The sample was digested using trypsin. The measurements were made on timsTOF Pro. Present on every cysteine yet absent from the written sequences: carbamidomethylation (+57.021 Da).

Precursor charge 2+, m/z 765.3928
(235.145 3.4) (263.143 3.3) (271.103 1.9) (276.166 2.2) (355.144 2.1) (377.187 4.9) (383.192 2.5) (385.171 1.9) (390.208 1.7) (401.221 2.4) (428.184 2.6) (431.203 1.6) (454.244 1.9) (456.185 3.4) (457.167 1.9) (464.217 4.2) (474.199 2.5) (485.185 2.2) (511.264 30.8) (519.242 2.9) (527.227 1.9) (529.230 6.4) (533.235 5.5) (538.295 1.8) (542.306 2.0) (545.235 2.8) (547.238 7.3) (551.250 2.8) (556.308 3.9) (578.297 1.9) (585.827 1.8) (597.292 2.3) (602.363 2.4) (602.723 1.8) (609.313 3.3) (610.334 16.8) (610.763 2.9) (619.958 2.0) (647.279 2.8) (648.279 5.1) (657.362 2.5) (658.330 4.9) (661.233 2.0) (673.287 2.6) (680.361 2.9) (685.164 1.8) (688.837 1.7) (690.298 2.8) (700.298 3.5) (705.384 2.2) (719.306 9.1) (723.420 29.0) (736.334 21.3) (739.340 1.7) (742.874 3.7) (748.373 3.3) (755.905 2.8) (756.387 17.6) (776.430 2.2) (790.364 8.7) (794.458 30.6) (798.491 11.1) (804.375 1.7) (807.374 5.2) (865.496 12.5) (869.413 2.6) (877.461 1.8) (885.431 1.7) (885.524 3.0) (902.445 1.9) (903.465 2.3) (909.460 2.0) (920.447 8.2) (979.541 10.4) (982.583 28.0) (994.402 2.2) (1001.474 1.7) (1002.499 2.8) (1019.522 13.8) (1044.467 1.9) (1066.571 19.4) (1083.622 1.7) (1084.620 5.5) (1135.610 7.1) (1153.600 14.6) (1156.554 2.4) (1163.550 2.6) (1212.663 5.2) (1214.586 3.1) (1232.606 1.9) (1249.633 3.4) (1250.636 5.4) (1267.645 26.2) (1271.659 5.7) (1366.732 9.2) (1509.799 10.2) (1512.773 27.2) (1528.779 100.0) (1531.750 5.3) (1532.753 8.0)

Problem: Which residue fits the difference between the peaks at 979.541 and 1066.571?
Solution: The peaks are 87.030 apart, matching serine (S) with residue mass 87.032.

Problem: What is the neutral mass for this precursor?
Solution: Result 1528.771 Da; calc: (m/z − 1.00728) × 2.

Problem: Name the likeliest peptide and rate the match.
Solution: YVNSSNAALVGAGVAH, high

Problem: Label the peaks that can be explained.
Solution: 235.145 [a2]; 263.143 [b2]; 377.187 [b3]; 454.244 [y5]; 464.217 [b4]; 511.264 [y6]; 533.235 [b5-H2O]; 551.250 [b5]; 610.334 [y7]; 647.279 [b6-H2O]; 719.306 [b7-NH3]; 723.420 [y8]; 736.334 [b7]; 756.387 [precursor-H2O 2+]; 794.458 [y9]; 807.374 [b8]; 865.496 [y10]; 902.445 [b9-H2O]; 920.447 [b9]; 979.541 [y11]; 1002.499 [b10-NH3]; 1019.522 [b10]; 1066.571 [y12]; 1153.600 [y13]; 1249.633 [y14-H2O]; 1250.636 [y14-NH3]; 1267.645 [y14]; 1366.732 [y15]

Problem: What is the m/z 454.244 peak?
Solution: Identity of m/z 454.244: y5 - the last 5 residues (AGVAH), charge 1+.

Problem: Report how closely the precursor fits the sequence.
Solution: The mass error is +5.0 ppm, as the calculated m/z is 765.3890.